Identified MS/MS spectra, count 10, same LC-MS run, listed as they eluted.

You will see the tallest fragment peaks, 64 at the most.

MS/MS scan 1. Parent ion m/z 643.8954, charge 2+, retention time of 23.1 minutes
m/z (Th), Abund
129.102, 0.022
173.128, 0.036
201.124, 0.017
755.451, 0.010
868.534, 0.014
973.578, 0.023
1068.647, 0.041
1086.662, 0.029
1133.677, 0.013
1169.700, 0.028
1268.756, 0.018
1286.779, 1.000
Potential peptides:
- SLIGKKGQQKTV (confidence 90%)
Cleavages seen: 4 of 11; Species: Homo sapiens; Precursor neutral mass: 1285.776 Da
Marked peaks:
173.128	a2
201.124	b2
973.578	y9
1068.647	b10
1086.662	y10
1169.700	b11
1286.779	precursor

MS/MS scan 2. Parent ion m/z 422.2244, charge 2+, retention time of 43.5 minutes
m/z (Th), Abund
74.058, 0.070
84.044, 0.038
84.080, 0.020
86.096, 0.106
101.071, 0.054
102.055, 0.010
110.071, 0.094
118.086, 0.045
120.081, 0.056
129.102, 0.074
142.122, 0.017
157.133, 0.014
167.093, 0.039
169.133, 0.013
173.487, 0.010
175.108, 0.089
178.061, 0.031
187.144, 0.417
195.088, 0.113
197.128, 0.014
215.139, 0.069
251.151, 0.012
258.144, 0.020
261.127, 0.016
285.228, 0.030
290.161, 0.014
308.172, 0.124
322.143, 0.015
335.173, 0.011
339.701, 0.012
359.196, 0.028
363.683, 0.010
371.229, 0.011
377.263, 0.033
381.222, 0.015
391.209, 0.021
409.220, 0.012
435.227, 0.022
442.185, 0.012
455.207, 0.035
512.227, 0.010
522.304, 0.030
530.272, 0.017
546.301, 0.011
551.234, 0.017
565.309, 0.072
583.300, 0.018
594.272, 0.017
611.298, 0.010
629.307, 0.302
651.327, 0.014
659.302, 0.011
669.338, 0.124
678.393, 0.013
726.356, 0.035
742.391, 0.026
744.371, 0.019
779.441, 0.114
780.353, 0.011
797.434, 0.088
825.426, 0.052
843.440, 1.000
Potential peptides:
- TLGHLM(ox)GV (confidence 99%)
Cleavages seen: 6 of 7; Species: Homo sapiens; Precursor neutral mass: 842.434 Da
Marked peaks:
86.096	imm. L/I
110.071	imm. H
118.086	y1
175.108	y2
187.144	a2
197.128	b2-18
215.139	b2
258.144	y3-64
308.172	internal LGH
322.143	y3
335.173	b6^2+
363.683	b7^2+
371.229	y4-64
381.222	a4
391.209	b4-18
409.220	b4
435.227	y4
455.207	internal GHLM(ox)
522.304	b5
565.309	y6-64
629.307	y6
651.327	b6-18
669.338	b6
678.393	y7-64
726.356	b7
742.391	y7
843.440	precursor

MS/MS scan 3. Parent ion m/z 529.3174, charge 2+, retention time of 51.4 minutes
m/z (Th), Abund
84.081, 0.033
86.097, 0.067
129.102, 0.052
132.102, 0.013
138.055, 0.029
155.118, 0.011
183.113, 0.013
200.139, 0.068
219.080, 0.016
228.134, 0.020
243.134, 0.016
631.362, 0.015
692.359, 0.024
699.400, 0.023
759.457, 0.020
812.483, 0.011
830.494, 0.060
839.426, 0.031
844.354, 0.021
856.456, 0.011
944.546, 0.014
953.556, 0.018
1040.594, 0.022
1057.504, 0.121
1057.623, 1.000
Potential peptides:
- NLAKKLEEI (confidence 99%)
Cleavages seen: 4 of 8; Species: Homo sapiens; Precursor neutral mass: 1056.620 Da
Marked peaks:
84.081	imm. K-17
86.097	imm. L/I
132.102	y1
200.139	a2
228.134	b2
243.134	y2-18
631.362	y5
759.457	y6
812.483	y7-18
830.494	y7
1057.623	precursor

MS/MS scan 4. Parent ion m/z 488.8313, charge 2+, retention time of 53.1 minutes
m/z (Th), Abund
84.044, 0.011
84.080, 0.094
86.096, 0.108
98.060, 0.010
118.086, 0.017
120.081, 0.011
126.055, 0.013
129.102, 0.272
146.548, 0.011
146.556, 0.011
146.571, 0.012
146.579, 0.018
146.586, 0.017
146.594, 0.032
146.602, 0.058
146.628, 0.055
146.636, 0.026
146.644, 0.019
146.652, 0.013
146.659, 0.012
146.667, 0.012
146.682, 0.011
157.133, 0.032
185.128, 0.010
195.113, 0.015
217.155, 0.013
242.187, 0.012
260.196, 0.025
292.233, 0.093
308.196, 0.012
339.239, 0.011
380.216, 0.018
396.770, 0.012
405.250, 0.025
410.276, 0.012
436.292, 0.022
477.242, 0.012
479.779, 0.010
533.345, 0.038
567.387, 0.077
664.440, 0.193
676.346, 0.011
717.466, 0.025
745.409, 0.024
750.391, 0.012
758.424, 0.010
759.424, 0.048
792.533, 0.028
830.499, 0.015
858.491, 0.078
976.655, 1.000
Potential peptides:
- ALKPPPIKL (confidence 98%)
Cleavages seen: 4 of 8; Species: Homo sapiens; Precursor neutral mass: 975.648 Da
Marked peaks:
84.080	imm. K-17
86.096	imm. L/I
157.133	a2
185.128	b2
242.187	y2-18
260.196	y2
396.770	y7^2+
410.276	b4
567.387	y5
664.440	y6
717.466	b7
792.533	y7
976.655	precursor

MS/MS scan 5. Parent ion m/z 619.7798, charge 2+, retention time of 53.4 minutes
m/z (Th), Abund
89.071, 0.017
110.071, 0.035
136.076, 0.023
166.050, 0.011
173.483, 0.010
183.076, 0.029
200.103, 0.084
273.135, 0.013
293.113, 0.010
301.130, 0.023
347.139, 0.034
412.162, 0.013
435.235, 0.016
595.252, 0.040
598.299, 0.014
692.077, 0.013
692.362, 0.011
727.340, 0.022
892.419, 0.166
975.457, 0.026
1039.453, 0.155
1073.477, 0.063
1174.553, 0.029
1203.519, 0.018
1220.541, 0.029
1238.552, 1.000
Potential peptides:
- AQM(ox)PTVHYEF (confidence 90%)
Cleavages seen: 4 of 9; Species: Homo sapiens; Precursor neutral mass: 1237.545 Da
Marked peaks:
110.071	imm. H
136.076	imm. Y
183.076	b2-17
200.103	b2
347.139	b3
435.235	internal PTVH
595.252	y4
598.299	internal PTVHY
727.340	internal PTVHYE
892.419	y7
975.457	y8-64
1039.453	y8
1073.477	b9
1238.552	precursor

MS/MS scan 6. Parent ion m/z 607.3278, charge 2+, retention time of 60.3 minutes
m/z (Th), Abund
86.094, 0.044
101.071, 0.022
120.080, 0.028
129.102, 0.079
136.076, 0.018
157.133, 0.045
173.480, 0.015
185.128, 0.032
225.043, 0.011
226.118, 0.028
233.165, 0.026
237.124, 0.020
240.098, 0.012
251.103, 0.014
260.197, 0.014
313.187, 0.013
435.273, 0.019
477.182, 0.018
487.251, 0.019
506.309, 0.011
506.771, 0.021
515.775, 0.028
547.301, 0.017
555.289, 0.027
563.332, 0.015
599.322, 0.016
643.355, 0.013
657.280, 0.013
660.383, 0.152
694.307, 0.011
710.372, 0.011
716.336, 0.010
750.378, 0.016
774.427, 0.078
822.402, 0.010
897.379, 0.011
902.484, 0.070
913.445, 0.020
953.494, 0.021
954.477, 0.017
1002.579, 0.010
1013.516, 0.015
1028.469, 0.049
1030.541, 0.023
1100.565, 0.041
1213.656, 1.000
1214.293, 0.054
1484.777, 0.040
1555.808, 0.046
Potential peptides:
- LFDKATYDKL (confidence 90%)
Cleavages seen: 4 of 9; Species: Homo sapiens; Precursor neutral mass: 1212.641 Da
Marked peaks:
86.094	imm. L/I
120.080	imm. F
136.076	imm. Y
233.165	a2
260.197	y2
487.251	b4-17
710.372	y6
822.402	b7-17
953.494	y8
1100.565	y9

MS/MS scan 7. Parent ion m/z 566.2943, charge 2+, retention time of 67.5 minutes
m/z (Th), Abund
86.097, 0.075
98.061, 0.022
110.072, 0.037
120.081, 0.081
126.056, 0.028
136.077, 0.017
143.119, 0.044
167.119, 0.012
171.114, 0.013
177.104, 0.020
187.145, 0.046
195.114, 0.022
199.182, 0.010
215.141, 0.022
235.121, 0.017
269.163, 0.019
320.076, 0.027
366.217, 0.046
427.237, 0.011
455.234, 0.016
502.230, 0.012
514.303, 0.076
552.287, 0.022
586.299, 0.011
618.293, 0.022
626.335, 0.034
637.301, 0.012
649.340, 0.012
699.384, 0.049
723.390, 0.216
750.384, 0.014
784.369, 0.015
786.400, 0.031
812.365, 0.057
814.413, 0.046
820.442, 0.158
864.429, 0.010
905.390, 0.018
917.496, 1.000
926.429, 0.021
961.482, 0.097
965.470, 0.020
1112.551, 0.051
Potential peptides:
- GIFDGQPERI (confidence 90%)
Cleavages seen: 4 of 9; Species: Homo sapiens; Precursor neutral mass: 1130.574 Da
Marked peaks:
86.097	imm. L/I
120.081	imm. F
143.119	a2
171.114	b2
514.303	y4
618.293	b6
699.384	y6
814.413	y7
961.482	y8

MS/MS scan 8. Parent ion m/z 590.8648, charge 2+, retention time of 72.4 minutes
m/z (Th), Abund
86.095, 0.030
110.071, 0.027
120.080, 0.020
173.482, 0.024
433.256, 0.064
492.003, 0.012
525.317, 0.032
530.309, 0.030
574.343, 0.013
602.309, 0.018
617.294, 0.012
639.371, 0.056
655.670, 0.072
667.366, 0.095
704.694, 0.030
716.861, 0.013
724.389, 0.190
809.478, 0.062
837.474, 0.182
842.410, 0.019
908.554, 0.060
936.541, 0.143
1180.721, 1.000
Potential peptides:
- RIYPHGLVLL (confidence 99%)
Cleavages seen: 7 of 9; Species: Homo sapiens; Precursor neutral mass: 1179.715 Da
Marked peaks:
86.095	imm. L/I
110.071	imm. H
433.256	b3
525.317	b9^2+
530.309	b4
639.371	a5
667.366	b5
724.389	b6
809.478	a7
837.474	b7
936.541	b8
1180.721	precursor

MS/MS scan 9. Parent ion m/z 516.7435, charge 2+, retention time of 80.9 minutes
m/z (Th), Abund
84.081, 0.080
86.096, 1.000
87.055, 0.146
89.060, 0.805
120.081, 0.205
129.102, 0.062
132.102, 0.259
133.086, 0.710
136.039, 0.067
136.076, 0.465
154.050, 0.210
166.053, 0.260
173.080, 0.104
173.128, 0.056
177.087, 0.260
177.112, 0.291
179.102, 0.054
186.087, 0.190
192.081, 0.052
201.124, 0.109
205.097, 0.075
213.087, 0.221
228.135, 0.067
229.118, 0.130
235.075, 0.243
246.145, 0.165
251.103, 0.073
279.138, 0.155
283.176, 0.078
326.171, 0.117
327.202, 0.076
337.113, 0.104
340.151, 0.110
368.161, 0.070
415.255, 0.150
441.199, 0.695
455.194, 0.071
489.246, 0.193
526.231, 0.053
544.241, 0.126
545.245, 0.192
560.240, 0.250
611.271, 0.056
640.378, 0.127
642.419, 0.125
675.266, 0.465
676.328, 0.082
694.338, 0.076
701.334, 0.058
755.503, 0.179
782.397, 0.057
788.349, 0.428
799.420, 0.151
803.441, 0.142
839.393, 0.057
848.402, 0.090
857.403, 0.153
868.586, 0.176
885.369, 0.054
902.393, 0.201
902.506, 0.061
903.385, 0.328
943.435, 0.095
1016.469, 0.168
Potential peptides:
- GQFGVGFYSA (confidence 90%)
Cleavages seen: 5 of 9; Precursor neutral mass: 1031.472 Da
Marked peaks:
120.081	imm. F
136.076	imm. Y
177.087	y2
186.087	b2
340.151	y3
489.246	b5
526.231	y5-18
544.241	y5
943.435	b9

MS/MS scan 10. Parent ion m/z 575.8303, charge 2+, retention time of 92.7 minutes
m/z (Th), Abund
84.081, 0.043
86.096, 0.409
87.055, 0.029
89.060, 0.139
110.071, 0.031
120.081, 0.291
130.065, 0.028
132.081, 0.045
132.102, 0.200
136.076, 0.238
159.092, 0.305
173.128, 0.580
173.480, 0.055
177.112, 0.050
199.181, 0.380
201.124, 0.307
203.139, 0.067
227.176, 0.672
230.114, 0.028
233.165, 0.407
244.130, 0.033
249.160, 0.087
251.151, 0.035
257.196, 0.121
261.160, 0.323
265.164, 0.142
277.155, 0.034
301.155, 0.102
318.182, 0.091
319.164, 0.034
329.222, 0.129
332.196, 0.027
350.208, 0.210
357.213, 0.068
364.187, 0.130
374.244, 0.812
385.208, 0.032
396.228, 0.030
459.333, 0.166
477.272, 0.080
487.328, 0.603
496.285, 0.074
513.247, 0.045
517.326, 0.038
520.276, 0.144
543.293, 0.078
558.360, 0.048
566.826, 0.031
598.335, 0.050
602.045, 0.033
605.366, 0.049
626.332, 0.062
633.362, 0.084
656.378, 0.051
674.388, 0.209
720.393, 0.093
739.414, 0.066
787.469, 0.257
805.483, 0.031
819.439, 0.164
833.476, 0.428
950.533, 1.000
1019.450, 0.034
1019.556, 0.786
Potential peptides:
- SLYIKDIWL (confidence 99%)
Cleavages seen: 7 of 8; Species: Homo sapiens; Precursor neutral mass: 1149.646 Da
Marked peaks:
84.081	imm. K-17
86.096	imm. L/I
132.102	y1
136.076	imm. Y
159.092	imm. W
173.128	a2
201.124	b2
244.130	internal KD
249.160	internal LY-28
277.155	internal LY
318.182	y2
357.213	internal IKD
364.187	b3
477.272	b4
520.276	internal YIKD
543.293	internal KDIW
566.826	precursor-18^2+
605.366	b5
656.378	y5-18
674.388	y5
720.393	b6
787.469	y6
805.483	a7
833.476	b7
950.533	y7
1019.556	b8

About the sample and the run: Source organism: Homo sapiens. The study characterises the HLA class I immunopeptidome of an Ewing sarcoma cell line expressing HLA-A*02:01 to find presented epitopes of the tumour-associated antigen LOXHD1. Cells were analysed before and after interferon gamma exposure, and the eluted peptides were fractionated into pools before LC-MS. Experimental condition: run type: fraction series; strain: SK-N-MC expressing HLA-A*02:01; material: cells; health: Ewing sarcoma; treatment: untreated; extract: HLA class I peptides (bb7.2 immunoprecipitation); fraction: 2. Digestion protocol: none (no protease). The mass spectrometer was Orbitrap Fusion.